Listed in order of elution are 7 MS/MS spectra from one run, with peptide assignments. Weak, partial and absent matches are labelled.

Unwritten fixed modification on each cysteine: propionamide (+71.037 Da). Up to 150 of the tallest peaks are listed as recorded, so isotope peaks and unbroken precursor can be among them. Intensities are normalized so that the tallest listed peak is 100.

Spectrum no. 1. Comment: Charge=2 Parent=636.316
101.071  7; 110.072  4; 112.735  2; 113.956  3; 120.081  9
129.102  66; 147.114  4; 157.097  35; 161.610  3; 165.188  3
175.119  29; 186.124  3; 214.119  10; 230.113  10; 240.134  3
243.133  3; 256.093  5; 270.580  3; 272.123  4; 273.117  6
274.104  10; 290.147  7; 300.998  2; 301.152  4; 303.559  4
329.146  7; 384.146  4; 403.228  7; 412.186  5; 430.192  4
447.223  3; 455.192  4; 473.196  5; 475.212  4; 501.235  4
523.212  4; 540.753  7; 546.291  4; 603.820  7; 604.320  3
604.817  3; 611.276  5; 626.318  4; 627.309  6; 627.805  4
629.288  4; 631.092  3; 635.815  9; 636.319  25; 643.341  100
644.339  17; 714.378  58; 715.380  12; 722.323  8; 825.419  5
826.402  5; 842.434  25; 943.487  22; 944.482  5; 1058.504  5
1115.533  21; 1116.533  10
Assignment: GVGDTQAPE[Methyl]IDR
Certainty: 90%
Backbone bonds with an ion: 10 of 11
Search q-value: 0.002
From protein: Aminopeptidase N (ANPEP, P79098)
Stretches of unproven order: G1-V2
Fragment matches: imm(Q) at 101.071, a2 at 129.102, b2 at 157.097, y1 at 175.119, a3 at 186.124, b3 at 214.119, int. TQ at 230.113, int. GDT-H2O at 256.093, int. VGD at 272.123, y2-NH3 at 273.117, int. GDT at 274.104, y2 at 290.147, a4 at 301.152, b4 at 329.146, y3 at 403.228, b5-H2O at 412.186, b5 at 430.192, y4 at 546.291, b7-H2O at 611.276, y5-NH3 at 626.318, precursor-H2O++ at 627.309, precursor-H2O++ M+1 at 627.805, b7 at 629.288, precursor++ at 636.319, y5 at 643.341, y5 M+1 at 644.339, y6 at 714.378, y6 M+1 at 715.380, y7-NH3 at 825.419, y7 at 842.434, y8 at 943.487, y8 M+1 at 944.482, y9 at 1058.504, y10 at 1115.533, y10 M+1 at 1116.533

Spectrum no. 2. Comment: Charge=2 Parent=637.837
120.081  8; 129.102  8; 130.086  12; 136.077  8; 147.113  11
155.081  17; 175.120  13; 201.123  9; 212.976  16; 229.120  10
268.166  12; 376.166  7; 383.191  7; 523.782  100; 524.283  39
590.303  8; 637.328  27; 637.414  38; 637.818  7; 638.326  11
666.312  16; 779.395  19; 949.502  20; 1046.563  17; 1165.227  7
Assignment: LDPGLIM[Dioxidation]EQVK
Certainty: 80%
Fragment matches: y1-H2O at 129.102, y1-NH3 at 130.086, y1 at 147.113, int. PG at 155.081, a2 at 201.123, b2 at 229.120, int. PGL at 268.166, b4 at 383.191, y9++ at 523.782, y9++ M+1 at 524.283, y5 at 666.312, y6 at 779.395, y8 at 949.502, y9 at 1046.563

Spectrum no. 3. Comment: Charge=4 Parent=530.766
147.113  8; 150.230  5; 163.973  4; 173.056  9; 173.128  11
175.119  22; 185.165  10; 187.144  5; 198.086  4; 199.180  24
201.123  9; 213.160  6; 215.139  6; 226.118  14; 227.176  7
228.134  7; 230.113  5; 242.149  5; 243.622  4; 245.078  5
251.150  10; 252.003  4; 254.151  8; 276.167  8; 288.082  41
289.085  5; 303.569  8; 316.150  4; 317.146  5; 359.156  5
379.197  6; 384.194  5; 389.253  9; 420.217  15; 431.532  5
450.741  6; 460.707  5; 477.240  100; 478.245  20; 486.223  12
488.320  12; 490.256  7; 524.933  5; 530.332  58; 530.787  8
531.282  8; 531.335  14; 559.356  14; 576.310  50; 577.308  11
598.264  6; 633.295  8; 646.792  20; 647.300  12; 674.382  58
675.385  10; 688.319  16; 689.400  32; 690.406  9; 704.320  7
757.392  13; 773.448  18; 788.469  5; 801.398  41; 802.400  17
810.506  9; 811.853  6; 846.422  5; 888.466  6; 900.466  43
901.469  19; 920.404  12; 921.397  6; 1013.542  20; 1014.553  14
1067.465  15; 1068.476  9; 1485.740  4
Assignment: IIGTLQNSPQFSEAFHCR picked at isotope +1
Certainty: 90%
Alternative assignments: IIGTLQN[Deamidated]SPQFSEAFHCR, probability 5%
Either deamidation, or the instrument picked a heavier isotope.
Backbone bonds with an ion: 9 of 17
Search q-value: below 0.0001
From protein: Neprilysin (MME, E1BPL8)
Stretches of unproven order: G3-S8, S12-E13, H16-C17
Fragment matches (first sequence): y1 at 175.119, a2 at 199.180, b2 at 227.176, y4++ at 317.146, y10+++ at 431.532, y7++ at 460.707, y3 at 486.223, y9++ at 598.264, y4 at 633.295, y10++ at 646.792, y5 at 704.320, y7 at 920.404, y8 at 1067.465, y8 M+1 at 1068.476

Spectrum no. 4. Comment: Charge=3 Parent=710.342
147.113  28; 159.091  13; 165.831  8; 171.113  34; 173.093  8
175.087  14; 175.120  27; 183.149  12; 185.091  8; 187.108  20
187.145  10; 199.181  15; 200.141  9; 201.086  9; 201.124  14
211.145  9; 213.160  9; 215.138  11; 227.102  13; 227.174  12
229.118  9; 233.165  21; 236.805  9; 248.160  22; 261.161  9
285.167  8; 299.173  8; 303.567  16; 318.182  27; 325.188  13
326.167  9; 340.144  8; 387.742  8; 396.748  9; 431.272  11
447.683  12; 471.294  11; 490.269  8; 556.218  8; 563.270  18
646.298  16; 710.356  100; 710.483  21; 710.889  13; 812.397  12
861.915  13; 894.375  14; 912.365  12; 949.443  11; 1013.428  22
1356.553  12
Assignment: AVFIQTLDDLTWM[Dioxidation]DAETK
Certainty: 50%
Alternative assignments: AVFIQTLDDLTW[Dioxidation]MDAETK, probability 40%
The site of the modification is ambiguous.
From protein: Neprilysin (MME, E1BPL8)
Fragment matches (first sequence): y1 at 147.113, imm(W) at 159.091, b2 at 171.113, y2 at 248.160, b3 at 318.182, b4 at 431.272, y7-H2O++ at 447.683, int. FIQT at 490.269, y5 at 563.270, y7-H2O at 894.375, y7 at 912.365, y8 at 1013.428, y11 at 1356.553

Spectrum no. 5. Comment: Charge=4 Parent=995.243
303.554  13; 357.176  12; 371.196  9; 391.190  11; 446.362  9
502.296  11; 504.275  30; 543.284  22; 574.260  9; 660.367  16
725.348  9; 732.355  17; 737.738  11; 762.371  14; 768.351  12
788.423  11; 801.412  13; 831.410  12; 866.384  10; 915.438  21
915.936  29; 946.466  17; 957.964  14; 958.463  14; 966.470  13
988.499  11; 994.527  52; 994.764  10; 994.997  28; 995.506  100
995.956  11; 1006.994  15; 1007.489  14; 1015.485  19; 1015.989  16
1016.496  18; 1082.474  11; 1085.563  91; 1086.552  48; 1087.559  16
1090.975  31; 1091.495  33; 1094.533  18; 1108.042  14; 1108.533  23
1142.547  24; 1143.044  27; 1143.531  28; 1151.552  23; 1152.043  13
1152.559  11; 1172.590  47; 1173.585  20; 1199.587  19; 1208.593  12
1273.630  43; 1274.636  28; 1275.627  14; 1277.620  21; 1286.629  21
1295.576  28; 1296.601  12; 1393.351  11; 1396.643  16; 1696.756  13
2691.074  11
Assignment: ALEEEIESHAADVHQAVTVGQSLSSLTSPAEQGVLSER picked at isotope +3
Certainty: 65%
Alternative assignments: ALEEEIESHAADVHQAVTVGQ[Deamidated]SLSSLTSPAEQGVLSER picked at isotope +2, probability 15%; ALEEEIESHAADVHQ[Deamidated]AVTVGQSLSSLTSPAEQGVLSER picked at isotope +2, probability 10%
Either deamidation, or the instrument picked a heavier isotope.
From protein: Microtubule actin crosslinking factor 1 (MACF1, A0AAA9T0L5)
Fragment matches (first sequence): int. AADV at 357.176, y3 at 391.190, y4 at 504.275, y10++ at 543.284, y6 at 660.367, y7 at 788.423, b17++ at 915.438, b17++ M+1 at 915.936, y9 at 988.499, b19-NH3++ at 1006.994, b19-NH3++ M+1 at 1007.489, b19++ at 1015.485, b19++ M+1 at 1015.989, b19++ M+2 at 1016.496, y10 at 1085.563, b10-H2O at 1091.495, b21++ at 1108.042, b22-H2O++ at 1142.547, b22-H2O++ M+1 at 1143.044, b22++ at 1151.552, y11 at 1172.590, y11 M+1 at 1173.585, b23-NH3++ at 1199.587, y12 at 1273.630, y12 M+1 at 1274.636, b25-NH3++ at 1286.629, b12 at 1295.576

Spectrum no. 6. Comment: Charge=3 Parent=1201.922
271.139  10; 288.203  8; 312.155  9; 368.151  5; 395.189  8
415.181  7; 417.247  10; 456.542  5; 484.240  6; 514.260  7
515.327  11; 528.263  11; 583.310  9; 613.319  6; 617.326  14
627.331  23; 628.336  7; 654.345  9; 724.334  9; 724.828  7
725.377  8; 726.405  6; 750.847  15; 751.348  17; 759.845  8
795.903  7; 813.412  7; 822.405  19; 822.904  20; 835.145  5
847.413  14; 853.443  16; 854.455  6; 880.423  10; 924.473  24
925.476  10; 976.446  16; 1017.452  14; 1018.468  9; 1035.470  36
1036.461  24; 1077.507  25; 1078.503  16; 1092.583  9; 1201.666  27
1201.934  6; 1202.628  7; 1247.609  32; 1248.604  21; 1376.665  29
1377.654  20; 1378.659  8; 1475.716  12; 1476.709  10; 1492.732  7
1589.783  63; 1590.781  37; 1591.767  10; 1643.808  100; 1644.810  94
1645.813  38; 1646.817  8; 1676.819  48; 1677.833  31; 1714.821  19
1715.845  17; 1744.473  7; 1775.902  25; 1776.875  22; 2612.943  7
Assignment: GLLSDSM[Oxidation]TDVPVDTAVAAQAPAVEGLTETEAEELR picked at isotope +2
Certainty: 90%
Backbone bonds with an ion: 12 of 34
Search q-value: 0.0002
From protein: TPD52 like 2 (TPD52L2, A0A3Q1MQD7)
Stretches of unproven order: G1-V10, P11-Q19, P21-A22, G25-L26, T29-E30, A31-E32, L34-R35
Fragment matches: int. AAQ at 271.139, y2 at 288.203, int. DVP at 312.155, y3 at 417.247, int. PVDTA at 484.240, int. PVDTAV at 583.310, y5 at 617.326, y15-H2O++ at 813.412, y15++ at 822.405, y15++ M+1 at 822.904, y7 at 847.413, y8 at 976.446, b10-H2O at 1017.452, b10 at 1035.470, y9 at 1077.507, y9 M+1 at 1078.503, y11 at 1247.609, y11 M+1 at 1248.604, y12 at 1376.665, y13 at 1475.716, y13 M+1 at 1476.709, y15 at 1643.808, y15 M+1 at 1644.810, y15 M+2 at 1645.813, y15 M+3 at 1646.817, y16 at 1714.821

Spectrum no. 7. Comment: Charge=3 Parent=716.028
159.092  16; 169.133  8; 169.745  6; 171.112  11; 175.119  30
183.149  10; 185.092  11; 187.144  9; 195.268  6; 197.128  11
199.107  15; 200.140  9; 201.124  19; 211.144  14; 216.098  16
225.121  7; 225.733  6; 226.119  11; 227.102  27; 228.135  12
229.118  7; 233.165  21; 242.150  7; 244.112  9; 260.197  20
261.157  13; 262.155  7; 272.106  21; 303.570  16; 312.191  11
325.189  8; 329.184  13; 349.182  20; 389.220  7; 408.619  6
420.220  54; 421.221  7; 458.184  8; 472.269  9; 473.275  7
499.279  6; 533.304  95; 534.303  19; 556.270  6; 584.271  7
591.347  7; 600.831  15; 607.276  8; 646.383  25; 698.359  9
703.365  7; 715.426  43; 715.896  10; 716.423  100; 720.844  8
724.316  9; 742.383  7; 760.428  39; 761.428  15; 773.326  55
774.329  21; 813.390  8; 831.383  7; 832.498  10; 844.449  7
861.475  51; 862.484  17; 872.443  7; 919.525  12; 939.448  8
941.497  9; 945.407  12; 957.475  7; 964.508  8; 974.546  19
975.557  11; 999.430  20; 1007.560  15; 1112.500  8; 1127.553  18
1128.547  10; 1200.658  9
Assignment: TAPCWSLDPELTNILASSR picked at isotope +1
Certainty: 99%
Backbone bonds with an ion: 10 of 18
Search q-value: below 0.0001
From protein: Angiotensin-converting enzyme (ACE, P12820)
Stretches of unproven order: T1-D8, P9-E10
Fragment matches: imm(W) at 159.092, y1 at 175.119, a3 at 242.150, y2 at 262.155, int. LTN at 329.184, y3 at 349.182, y4 at 420.220, y4 M+1 at 421.221, int. PCW at 458.184, y5 at 533.304, y5 M+1 at 534.303, y11++ at 600.831, y6 at 646.383, y7 at 760.428, y7 M+1 at 761.428, int. PCWSLD at 773.326, int. PCWSLD M+1 at 774.329, y8-NH3 at 844.449, y8 at 861.475, y8 M+1 at 862.484, b8 at 945.407, y9 at 974.546, y9 M+1 at 975.557, y11 at 1200.658

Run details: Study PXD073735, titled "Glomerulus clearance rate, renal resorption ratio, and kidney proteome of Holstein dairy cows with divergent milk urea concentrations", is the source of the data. The sample was prepared from Bos taurus. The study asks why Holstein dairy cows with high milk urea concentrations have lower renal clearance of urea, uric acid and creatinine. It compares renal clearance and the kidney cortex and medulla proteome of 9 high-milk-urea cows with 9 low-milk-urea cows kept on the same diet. Sample conditions: strain: German Holstein; material: kidney cortex and medulla; medium: total mixed ration, 15% crude protein. The digesting enzyme was trypsin. Acquisition was done on Q Exactive HF.